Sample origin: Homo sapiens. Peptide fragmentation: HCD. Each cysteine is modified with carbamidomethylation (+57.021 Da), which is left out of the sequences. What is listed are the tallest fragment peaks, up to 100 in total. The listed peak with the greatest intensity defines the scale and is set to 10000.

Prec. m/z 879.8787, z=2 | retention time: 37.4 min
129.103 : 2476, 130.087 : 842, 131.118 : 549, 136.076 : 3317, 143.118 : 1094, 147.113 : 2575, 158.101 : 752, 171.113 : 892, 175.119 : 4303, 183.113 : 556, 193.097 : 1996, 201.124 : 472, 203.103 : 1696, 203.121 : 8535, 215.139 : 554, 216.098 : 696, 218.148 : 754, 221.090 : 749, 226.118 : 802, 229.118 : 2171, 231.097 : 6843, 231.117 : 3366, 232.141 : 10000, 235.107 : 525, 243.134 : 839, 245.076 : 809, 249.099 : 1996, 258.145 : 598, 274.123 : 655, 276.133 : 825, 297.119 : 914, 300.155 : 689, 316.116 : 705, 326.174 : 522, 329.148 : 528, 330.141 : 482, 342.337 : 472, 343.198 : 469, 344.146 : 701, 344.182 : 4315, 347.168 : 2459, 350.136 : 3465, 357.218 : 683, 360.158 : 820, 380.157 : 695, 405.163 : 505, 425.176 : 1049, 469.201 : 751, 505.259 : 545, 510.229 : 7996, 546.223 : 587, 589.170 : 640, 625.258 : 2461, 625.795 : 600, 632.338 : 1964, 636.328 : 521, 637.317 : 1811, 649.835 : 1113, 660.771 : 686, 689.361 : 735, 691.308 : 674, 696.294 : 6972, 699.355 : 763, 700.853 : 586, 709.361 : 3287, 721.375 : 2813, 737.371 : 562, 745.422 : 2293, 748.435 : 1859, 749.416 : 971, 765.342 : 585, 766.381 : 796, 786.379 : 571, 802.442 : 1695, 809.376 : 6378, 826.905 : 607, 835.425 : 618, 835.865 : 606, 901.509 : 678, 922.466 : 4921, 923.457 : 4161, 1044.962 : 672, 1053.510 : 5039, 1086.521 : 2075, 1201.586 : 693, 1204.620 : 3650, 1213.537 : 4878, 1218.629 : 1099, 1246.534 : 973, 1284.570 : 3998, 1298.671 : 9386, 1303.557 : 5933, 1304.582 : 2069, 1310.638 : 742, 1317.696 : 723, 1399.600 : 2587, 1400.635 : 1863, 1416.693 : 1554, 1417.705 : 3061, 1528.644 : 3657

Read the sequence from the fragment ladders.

For precursor m/z 879.8787 and charge 2+: neutral mass 1757.743 Da.

y-ion series, C-terminus onward, starting at 19.018 (water plus a proton):
y1 175.119: +156.101 = R
y2 232.141: +57.022 = G
y3 347.168: +115.027 = tentatively D
y4 510.229: +163.061 = Y
y5 625.258: +115.029 = D
y6 696.294: +71.036 = A
y7 809.376: +113.082 = L/I
y8 922.466: +113.090 = L/I
y9 1053.510: +131.044 = M
y10 1213.537: +160.027 = C(+57.02)
y11 1284.570: +71.033 = A
y12 1399.600: +115.030 = D
y13 1528.644: +129.044 = E
Delta mass, final y ion to intact peptide (MH+): 230.11 = tentatively E + T, or M + V, order unknown

Beginning at a proton (1.007), read the b ions from the N-terminus:
b2 231.117: +230.110 = tentatively E + T, or M + V, order unknown
b3 360.158: +129.041 = E
b ion 546.223: +186.065 = tentatively W, or A + D, or E + G, order unknown

From these steps alone: [230.110 Da]EDACMLLADY[115.027 Da]GR. Any L could be I.

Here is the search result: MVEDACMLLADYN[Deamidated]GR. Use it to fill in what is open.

230.110 = MV (calculated 230.109)
115.027 = N[Deamidated] (calculated 115.027)
Calculated mass 1757.742 Da; observed 1757.743 Da.

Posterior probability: 0.99
Peaks accounted for: 136.076 is imm(Y) | 175.119 is y1 | 201.124 is internal-VE-CO | 203.121 is a2 | 229.118 is internal-VE | 231.117 is b2 | 232.141 is y2 | 245.076 is internal-ED | 300.155 is internal-LAD | 316.116 is internal-EDA | 330.141 is y3-NH3 | 344.146 is internal-VED | 347.168 is y3 | 350.136 is internal-ADY | 360.158 is b3 | 405.163 is internal-CML | 510.229 is y4 | 546.223 is b5 | 625.258 is y5 | 696.294 is y6 | 809.376 is y7 | 922.466 is y8 | 1053.510 is y9 | 1213.537 is y10 | 1284.570 is y11 | 1399.600 is y12 | 1528.644 is y13